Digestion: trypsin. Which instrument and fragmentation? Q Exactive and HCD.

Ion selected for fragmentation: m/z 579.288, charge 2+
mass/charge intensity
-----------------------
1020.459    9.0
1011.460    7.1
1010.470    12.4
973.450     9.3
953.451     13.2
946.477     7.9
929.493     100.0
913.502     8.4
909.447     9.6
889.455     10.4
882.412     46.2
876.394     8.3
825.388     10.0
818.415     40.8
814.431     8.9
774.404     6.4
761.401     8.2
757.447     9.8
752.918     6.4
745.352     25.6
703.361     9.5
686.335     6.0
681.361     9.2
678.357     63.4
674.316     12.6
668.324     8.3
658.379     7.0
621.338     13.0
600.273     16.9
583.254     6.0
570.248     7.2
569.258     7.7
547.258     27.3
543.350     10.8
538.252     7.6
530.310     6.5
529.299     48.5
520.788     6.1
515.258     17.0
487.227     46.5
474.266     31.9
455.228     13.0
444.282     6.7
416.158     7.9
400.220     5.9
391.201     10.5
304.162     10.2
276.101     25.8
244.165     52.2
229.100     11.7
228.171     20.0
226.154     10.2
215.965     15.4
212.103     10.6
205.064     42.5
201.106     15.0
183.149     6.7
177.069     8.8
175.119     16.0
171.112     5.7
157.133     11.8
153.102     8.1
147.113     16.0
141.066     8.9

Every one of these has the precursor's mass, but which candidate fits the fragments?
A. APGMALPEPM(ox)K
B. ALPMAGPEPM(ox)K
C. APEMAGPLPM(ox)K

Option B. Ion types: b and y; matched: 3 for A, 8 for B and 3 for C.

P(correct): 90%
Alternative assignments: ALPMAGPEM(ox)PK (5%)
Assigned peaks (best match): 147.113 [y1] | 157.133 [a2] | 391.201 [y3] | 455.228 [y9-64^2] | 487.227 [y9^2] | 600.273 [y5-17] | 674.316 [y6] | 745.352 [y7] | 876.394 [y8] | 909.447 [y9-64] | 973.450 [y9] | 1011.460 [b10]
Looks chimeric with: M(ox)GAGM(ox)GFGLER/2 at m/z 579.26, with 175.119 [y1] | 205.064 [b2] | 276.101 [b3] | 304.162 [y2] | 474.266 [y4] | 621.338 [y5] | 678.357 [y6] | 825.388 [y7] | 882.412 [y8] | 953.451 [y9] | 1010.470 [y10]